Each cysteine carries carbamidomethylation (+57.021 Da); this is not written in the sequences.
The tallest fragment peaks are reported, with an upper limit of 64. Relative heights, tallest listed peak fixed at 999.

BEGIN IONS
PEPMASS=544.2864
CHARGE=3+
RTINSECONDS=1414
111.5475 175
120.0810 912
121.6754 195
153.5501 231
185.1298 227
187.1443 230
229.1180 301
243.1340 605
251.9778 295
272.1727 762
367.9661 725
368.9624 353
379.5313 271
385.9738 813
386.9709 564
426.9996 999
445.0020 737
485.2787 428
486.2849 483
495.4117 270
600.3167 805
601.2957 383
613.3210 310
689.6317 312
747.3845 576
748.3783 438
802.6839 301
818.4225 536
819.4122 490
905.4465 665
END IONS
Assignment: ELLEQISAFDNVPR, probability 99%
PTMs: none | Calculated mass: 1629.8362 Da | Mass error: +0.7 ppm | Backbone bonds with an ion: 8 of 13 | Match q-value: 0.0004 | Organism: Homo sapiens | Observed mass: 1629.837 Da | Order not fixed by the main ion series: E1-L2, L3-Q5, N11-V12, P13-R14
Ion assignments:
272.17: y2
485.28: y4
600.32: y5
747.38: y6
818.42: y7
905.45: y8
243.13: b2
613.32: b5
120.08: imm(F)

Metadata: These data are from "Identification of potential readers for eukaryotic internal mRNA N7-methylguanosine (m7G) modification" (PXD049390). The analysed material came from Homo sapiens. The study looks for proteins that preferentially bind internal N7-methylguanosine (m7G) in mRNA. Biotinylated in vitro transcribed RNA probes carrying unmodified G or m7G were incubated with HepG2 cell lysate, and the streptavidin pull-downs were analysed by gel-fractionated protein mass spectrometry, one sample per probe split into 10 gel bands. Sample conditions: strain: HepG2; material: cell lysate; extract: biotinylated RNA probe streptavidin pull-down; fraction: gel band 05. Proteins were proteolysed with trypsin. MS used: Orbitrap Fusion Lumos.